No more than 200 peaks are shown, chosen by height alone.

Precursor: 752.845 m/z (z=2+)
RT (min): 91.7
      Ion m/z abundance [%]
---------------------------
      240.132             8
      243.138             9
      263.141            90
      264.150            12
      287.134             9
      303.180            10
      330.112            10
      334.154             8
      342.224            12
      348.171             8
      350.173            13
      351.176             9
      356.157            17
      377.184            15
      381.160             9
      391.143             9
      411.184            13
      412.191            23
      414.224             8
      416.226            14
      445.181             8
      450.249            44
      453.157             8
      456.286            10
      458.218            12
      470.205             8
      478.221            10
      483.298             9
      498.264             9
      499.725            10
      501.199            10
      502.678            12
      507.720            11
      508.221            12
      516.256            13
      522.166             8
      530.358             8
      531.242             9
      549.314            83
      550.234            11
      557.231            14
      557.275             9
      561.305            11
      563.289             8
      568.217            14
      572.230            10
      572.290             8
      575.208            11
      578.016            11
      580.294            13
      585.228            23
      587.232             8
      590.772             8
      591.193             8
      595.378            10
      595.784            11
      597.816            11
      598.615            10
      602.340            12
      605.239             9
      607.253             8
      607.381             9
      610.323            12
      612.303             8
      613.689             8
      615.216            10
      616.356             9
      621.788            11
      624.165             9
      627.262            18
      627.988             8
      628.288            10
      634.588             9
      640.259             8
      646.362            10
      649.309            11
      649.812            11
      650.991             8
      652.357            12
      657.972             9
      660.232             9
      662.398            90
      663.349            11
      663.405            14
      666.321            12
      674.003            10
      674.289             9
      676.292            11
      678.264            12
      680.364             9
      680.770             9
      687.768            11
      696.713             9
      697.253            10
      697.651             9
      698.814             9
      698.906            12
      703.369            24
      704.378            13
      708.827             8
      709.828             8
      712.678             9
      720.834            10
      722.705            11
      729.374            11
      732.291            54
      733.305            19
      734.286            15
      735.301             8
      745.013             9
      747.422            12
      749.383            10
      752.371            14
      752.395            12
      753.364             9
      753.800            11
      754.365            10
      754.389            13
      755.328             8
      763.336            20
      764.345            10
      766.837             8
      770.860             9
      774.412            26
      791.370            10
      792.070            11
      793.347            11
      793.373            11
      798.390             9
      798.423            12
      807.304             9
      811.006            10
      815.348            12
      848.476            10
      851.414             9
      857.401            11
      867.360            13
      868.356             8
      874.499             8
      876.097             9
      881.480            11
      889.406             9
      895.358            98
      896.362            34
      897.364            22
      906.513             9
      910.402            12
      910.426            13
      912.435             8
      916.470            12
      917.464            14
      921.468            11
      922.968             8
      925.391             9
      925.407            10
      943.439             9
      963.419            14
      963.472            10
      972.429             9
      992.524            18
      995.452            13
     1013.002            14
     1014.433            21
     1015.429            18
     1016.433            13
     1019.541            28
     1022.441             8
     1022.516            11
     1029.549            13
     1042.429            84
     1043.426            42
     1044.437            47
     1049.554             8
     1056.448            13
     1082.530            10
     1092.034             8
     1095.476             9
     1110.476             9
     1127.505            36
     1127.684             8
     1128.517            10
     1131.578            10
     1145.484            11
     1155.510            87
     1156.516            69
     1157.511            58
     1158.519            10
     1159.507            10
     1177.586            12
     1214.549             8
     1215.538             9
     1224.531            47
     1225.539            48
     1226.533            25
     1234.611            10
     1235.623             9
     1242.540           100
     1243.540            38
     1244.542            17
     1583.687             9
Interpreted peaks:
  263.141 y2
  350.173 y3
  610.323 y5
  411.184 b3
  585.228 b4
  732.291 b5
  895.358 b6
  1042.429 b7
  1155.510 b8
  1242.540 b9
  621.788 b9^2
  1224.531 b9-18
  557.231 a4
  867.360 a6
  1014.433 a7
  1214.549 a9
  868.356 a6 iso1
  896.362 b6 iso1
  897.364 b6 iso2
  1015.429 a7 iso1
  1016.433 a7 iso2
  1043.426 b7 iso1
  1044.437 b7 iso2
  1156.516 b8 iso1
  1157.511 b8 iso2
  1158.519 b8 iso3
  1225.539 b9-18 iso1
  1226.533 b9-18 iso2
  1243.540 b9 iso1
  1244.542 b9 iso2
Proposed sequence: VHC(+71.04)C(+71.04)FYFISPF
Conf.: 99%
Calculated mass: 1503.6679 Da | Bonds covered: 7 of 10 | Protein: Septin-2 (SEPTIN2, Q15019) | Taxon: Homo sapiens | Neutral mass: 1503.675 Da | Specificity: one end was not made by the enzyme | Residues whose order the peaks leave open: V1-C3, P10-F11

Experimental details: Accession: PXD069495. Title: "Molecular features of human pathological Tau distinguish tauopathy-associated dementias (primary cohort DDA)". The biological material was derived from Homo sapiens. Conditions of this sample: material: cerebral cortex; clinical group: chronic traumatic encephalopathy; extract: sarkosyl-insoluble fraction. The digesting enzyme was trypsin. The measurements were made on timsTOF Pro.